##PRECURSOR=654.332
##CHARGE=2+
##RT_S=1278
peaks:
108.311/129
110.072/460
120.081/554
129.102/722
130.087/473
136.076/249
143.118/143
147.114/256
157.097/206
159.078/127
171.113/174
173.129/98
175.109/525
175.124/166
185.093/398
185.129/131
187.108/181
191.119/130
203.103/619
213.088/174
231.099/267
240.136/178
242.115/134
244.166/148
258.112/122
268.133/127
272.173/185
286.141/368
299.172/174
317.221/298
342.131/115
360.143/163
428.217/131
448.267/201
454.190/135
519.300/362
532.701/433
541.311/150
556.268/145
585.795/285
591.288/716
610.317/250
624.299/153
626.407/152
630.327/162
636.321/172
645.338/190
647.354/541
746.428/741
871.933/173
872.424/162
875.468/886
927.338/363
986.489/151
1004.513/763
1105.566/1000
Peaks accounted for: 147.114 [y(1) +K] | 317.221 [y(3) +GL] | 448.267 [y(4) +M] | 519.300 [y(5) +A] | 647.354 [y(6) +Q] | 746.428 [y(7) +V] | 875.468 [y(8) +E] | 1004.513 [y(9) +E] | 1105.566 [y(10) +T] | 203.103 [b(2) +TT] | 129.102 [y(1)-H2O] | 130.087 [y(1)-NH3] | 630.327 [y(6)-NH3] | 185.093 [b(2)-H2O] | 286.141 [b(3)-H2O] | 175.109 [a(2)] | 645.338 [p-H2O++] | 143.118 [int. GL-CO] | 171.113 [int. GL] | 213.088 [int. TE-H2O] | 231.099 [int. TE] | 299.172 [int. VQA] | 342.131 [int. TEE-H2O] | 360.143 [int. TEE] | 428.217 [int. EVQA]
Likeliest peptide: TTTEEVQAMGLK - secure, 99%
Modifications: none
Monoisotopic mass: 1306.6439 Da
Backbone bonds with an ion: 9 of 11
From protein: Vancomycin resistance protein YoaR, contains peptidoglycan-binding and VanW domains (SAMN02745219_02277, A0A1M6ICK5)
Position in protein: 205-216
Cleavage: one end was not made by the enzyme
Stretches of unproven order: G10-L11

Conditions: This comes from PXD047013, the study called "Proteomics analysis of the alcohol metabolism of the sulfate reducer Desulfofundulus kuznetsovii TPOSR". Taxonomy: Desulfofundulus sp. TPOSR. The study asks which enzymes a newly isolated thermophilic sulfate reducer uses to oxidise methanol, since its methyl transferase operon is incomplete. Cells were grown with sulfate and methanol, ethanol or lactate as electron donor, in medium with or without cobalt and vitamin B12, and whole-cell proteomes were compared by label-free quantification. Sample conditions: strain: TPOSR (DSM 110707); genome: GCF_011393055.1; material: cells; treatment: lactate (20 mM) as electron donor; time: mid-exponential phase. Proteins were proteolysed with trypsin. Peptides were fragmented with HCD and the spectra were recorded on Orbitrap Exploris 480.